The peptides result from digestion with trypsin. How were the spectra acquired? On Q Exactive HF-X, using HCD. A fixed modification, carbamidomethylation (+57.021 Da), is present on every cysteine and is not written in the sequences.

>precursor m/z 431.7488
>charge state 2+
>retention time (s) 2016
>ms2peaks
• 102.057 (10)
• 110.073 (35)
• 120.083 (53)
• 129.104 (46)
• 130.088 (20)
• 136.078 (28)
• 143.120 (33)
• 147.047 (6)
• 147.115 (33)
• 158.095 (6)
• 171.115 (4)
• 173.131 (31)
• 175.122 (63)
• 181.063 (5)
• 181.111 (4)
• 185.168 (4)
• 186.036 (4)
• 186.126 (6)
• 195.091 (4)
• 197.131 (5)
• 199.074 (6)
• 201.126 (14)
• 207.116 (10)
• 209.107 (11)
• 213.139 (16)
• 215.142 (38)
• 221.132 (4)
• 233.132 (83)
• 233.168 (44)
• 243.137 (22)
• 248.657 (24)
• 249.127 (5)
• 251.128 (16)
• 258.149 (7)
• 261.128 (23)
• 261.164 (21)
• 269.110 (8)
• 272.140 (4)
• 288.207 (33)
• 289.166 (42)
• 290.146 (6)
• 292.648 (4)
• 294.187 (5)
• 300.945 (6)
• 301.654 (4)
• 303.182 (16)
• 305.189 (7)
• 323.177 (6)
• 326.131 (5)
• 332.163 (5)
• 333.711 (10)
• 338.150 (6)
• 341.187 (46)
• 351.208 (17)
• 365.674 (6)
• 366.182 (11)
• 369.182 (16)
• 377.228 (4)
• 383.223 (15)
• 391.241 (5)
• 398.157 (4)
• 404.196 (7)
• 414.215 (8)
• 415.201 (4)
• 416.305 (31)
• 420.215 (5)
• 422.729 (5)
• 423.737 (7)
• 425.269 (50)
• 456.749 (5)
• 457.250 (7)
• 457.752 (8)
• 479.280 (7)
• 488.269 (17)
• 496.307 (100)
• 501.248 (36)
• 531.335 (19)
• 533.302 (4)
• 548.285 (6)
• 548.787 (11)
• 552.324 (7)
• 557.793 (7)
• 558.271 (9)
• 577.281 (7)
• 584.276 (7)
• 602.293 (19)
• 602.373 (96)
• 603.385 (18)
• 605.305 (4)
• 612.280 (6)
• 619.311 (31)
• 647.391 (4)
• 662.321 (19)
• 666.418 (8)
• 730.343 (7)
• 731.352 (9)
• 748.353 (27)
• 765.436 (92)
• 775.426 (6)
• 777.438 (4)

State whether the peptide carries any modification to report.
No, nothing to report.

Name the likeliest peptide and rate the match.
#1 PYADKIR, probability 99%

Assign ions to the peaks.
175.122 -> y1 | 288.207 -> y2 | 416.305 -> y3 | 531.335 -> y4 | 602.373 -> y5 | 765.436 -> y6 | 383.223 -> y6²⁺ | 261.128 -> b2 | 332.163 -> b3 | 158.095 -> y1-NH3 | 233.132 -> a2 | 136.078 -> Y immonium

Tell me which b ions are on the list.
b2 and b3.